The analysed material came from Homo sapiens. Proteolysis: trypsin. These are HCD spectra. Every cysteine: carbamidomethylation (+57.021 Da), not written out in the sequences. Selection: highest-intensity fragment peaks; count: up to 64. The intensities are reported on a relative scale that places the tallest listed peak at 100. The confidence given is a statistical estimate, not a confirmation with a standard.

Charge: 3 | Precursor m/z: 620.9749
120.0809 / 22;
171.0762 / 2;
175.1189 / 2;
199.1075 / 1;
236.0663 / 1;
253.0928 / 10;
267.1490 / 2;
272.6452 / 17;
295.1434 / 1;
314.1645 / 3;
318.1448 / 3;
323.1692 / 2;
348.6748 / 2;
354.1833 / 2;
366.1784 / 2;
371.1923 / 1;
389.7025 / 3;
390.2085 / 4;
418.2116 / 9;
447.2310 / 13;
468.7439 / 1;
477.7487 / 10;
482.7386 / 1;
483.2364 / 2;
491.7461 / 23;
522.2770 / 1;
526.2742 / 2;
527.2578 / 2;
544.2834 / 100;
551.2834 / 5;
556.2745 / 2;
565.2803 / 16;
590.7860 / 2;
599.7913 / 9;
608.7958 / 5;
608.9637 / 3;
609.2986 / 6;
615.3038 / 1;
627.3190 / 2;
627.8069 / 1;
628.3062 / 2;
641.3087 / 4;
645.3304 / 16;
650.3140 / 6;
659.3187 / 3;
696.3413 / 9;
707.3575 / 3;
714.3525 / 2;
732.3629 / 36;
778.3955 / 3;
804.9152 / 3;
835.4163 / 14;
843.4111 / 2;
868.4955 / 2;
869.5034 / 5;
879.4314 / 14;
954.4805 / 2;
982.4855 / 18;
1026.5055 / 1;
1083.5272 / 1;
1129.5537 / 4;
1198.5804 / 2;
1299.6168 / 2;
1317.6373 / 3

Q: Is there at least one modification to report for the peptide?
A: No reportable modification.

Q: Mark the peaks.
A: {"120.08": "immonium F", "175.12": "y1", "199.11": "internal-TP", "253.09": "b2", "267.15": "internal-FF-CO", "272.65": "y6^2+", "295.14": "internal-FF", "314.16": "y7-H2O^2+", "323.17": "y7^2+", "354.18": "b6^2+", "366.18": "b3", "389.70": "b7^2+", "390.21": "y4", "418.21": "b8^2+", "447.23": "y5", "482.74": "b9-H2O^2+", "483.24": "b9-NH3^2+", "491.75": "b9^2+", "522.28": "b4", "526.27": "y6-H2O", "527.26": "y6-NH3", "544.28": "y6", "556.27": "b10-H2O^2+", "565.28": "b10^2+", "599.79": "b11-H2O^2+", "608.80": "b11^2+", "609.30": "b11^2+ 13C", "615.30": "precursor-NH3^3+", "627.32": "y7-H2O", "628.31": "y7-NH3", "645.33": "y7", "650.31": "b12-H2O^2+", "659.32": "b12^2+", "707.36": "b6", "714.35": "y8-H2O", "732.36": "y8", "778.40": "b7", "804.92": "y16^2+", "835.42": "b8", "879.43": "y9", "982.49": "b9", "1026.51": "y10", "1083.53": "y11", "1129.55": "b10", "1198.58": "b11-H2O", "1299.62": "b12-H2O", "1317.64": "b12"}

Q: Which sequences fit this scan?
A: DHLRGQAGFFSTPGGASR (0.99)

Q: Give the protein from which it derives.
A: Exocyst complex component 8 (EXOC8, Q8IYI6), residues 131 to 148.

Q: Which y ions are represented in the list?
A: y1, y4, y5, y6, y7, y8, y9, y10, y11 and y16.